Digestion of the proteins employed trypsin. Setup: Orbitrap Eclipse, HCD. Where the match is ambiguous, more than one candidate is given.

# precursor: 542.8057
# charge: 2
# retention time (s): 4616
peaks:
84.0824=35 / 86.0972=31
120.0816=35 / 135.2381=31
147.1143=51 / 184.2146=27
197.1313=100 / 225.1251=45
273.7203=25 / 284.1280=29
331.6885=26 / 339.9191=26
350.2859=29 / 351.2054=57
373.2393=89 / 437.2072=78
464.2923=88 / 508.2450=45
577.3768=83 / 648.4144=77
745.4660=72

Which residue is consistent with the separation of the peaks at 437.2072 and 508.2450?
The residue matching the gap of 71.0378 is alanine (A), residue mass 71.0371.

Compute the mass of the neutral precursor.
1083.597 Da, calculated as (m/z − 1.00728) × 2.

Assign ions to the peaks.
y1 +K (147.1143); y3 +GF (351.2054); y4 +L (464.2923); y5 +L (577.3768); y6 +A (648.4144); y7 +P (745.4660); y7++ (373.2393); b2 +(pyro)-QI (225.1251); b4 +DP (437.2072); b5 +A (508.2450); a2 (197.1313); int DPA (284.1280); Imm-K-NH3 (84.0824); Imm-L/I (86.0972); Imm-F (120.0816)

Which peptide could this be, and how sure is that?
1) (pyro)-QIDPALLGFK (almost certain, 99%)

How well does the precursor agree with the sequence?
The error is +0.4 ppm relative to the theoretical m/z of 542.8055.